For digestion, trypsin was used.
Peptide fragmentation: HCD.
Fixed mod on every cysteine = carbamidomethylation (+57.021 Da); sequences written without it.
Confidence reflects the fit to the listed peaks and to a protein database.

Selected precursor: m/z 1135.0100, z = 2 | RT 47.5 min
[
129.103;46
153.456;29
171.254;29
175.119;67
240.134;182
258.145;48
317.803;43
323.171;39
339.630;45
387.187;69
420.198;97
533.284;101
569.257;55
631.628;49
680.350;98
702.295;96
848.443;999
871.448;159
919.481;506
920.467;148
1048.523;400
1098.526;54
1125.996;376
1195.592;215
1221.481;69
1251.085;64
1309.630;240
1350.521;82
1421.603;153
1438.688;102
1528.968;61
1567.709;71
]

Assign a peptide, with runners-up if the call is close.
EKEAEDEENFEAPAFLNMR
Match confidence: 99%
Also possible: none

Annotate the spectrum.
- y1, 175.119
- b2-H2O, 240.134
- b2, 258.145
- b3, 387.187
- y3, 420.198
- y4, 533.284
- b5-H2O, 569.257
- y5, 680.350
- b6, 702.295
- y7, 848.443
- y8, 919.481
- y9, 1048.523
- p-H2O++, 1125.996
- y10, 1195.592
- b10, 1221.481
- y11, 1309.630
- b11, 1350.521
- y12, 1438.688
- y13, 1567.709

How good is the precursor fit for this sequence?
Theoretical m/z = 1135.0075, thus error = +2.2 ppm.

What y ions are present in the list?
y1, y3, y4, y5, y7, y8, y9, y10, y11, y12 and y13.